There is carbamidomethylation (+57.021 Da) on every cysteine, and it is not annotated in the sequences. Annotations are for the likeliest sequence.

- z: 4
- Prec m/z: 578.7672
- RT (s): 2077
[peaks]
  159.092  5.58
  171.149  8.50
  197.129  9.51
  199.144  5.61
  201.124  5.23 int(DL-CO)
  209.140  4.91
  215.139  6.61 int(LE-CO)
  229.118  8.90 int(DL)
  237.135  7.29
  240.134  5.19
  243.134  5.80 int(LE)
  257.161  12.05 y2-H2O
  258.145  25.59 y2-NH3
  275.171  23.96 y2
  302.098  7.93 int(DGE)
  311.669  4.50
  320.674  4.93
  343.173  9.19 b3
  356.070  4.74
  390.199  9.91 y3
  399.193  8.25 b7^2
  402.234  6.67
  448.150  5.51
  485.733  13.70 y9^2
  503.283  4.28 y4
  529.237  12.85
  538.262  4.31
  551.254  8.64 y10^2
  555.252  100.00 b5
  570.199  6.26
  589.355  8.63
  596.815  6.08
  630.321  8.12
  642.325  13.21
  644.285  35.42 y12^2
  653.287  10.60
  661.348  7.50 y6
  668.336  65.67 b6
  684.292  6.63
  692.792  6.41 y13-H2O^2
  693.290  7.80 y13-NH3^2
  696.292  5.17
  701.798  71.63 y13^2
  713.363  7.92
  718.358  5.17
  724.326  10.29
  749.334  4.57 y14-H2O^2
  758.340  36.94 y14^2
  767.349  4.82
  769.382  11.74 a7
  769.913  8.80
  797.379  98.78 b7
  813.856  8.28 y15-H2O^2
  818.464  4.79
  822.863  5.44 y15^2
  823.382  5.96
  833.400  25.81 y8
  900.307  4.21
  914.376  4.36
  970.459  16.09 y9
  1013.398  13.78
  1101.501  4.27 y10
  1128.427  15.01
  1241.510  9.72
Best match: DRAPDLEIDGEMHGDSALDQK
Confidence in the match: high
PTMs: none; Formula: C94H150N28O38S; Calculated monoisotopic mass: 2311.0387 Da; Error: +0.4 ppm; Share of listed intensity explained: 72%; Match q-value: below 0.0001; Precursor neutral mass: 2311.040 Da; Order taken from the database: D1-A3, P4-D5, G10-E11, G14-D15, S16-A17, Q20-K21

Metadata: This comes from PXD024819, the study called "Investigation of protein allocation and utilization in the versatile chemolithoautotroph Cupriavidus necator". The material is from Cupriavidus necator H16. Protease: trypsin. Acquisition: HCD on Q Exactive HF.